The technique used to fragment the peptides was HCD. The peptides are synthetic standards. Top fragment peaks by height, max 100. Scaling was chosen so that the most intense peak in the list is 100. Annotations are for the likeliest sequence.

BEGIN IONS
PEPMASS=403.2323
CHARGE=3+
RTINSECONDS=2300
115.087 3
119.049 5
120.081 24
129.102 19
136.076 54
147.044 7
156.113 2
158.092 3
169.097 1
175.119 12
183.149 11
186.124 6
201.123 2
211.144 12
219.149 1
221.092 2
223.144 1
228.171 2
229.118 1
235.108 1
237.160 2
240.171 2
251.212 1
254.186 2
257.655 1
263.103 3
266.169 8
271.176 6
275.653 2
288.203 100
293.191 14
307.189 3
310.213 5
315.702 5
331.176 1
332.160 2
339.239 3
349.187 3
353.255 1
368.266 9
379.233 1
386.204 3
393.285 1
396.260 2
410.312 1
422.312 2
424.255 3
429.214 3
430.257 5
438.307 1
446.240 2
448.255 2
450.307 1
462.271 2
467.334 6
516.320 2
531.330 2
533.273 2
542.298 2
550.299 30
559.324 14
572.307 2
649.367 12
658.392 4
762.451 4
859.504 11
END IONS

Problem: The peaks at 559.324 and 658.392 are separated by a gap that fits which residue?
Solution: Observed 99.068, residue mass 99.068, matched to valine (V).

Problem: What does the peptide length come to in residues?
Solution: Length: 10 residues.

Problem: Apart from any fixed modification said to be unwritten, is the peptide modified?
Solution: Modifications to report: none.

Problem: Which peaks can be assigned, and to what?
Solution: y1 +R 175.119, y2 +L 288.203, y4 +FD 550.299, y4++ 275.653, y5 +V 649.367, y6 +L 762.451, y7 +P 859.504, y7++ 430.257, b2 +YG 221.092, b3 +K 349.187, b4 +P 446.240, b5 +L 559.324, b6 +V 658.392, y1-NH3 158.092, y2-NH3 271.176, y3-NH3 386.204, y4-NH3 533.273, b3-H2O 331.176, b3-NH3 332.160, b4-NH3 429.214, b5-NH3 542.298, a5 531.330, internal PL-CO 183.149, internal GK 186.124, internal DL-CO 201.123, internal PL 211.144, internal DL 229.118, internal FD-CO 235.108, internal FD 263.103, internal PLV 310.213, internal KPL 339.239, internal GKPL 396.260, internal KPLV 438.307, internal PLVFD 572.307, imm F 120.081, imm Y 136.076

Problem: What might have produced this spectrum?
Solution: YGKPLVFDLR
Reliability: 0.99

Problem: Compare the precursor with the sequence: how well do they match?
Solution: Expected m/z 403.2326; deviation -0.8 ppm.

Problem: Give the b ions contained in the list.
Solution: b2, b3, b4, b5 and b6.

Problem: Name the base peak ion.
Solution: m/z 288.203: y2, the last 2 residues (LR), charge 1+.

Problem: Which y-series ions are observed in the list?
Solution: y1, y2, y4, y5, y6 and y7.